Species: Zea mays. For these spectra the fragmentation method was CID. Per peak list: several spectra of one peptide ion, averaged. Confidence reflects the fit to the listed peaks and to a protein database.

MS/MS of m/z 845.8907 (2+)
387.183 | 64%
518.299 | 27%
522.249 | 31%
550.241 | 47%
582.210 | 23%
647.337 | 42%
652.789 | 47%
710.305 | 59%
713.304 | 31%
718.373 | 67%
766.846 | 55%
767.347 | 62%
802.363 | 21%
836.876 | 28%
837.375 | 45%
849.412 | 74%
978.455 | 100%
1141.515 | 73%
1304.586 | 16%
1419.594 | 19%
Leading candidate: SAIDYYEMAETNKR
Assignment confidence: confident, 99%
PTMs: none
Elemental formula: C72H111N19O26S
Theoretical neutral mass: 1689.7668 Da
Intensity explained: 98%
Backbone bonds with an ion: 10 of 13
What each peak is: 387.183 [b4+], 518.299 [y4+], 522.249 [a5+], 550.241 [b5+], 647.337 [y5+], 652.789 [y10++], 710.305 [y11++], 713.304 [b6+], 718.373 [y6+], 766.846 [y12++], 767.347 [y12++ isotope], 802.363 [y13++], 836.876 [precursor-H2O++], 837.375 [precursor-H2O++ isotope], 849.412 [y7+], 978.455 [y8+], 1141.515 [y9+], 1304.586 [y10+], 1419.594 [y11+]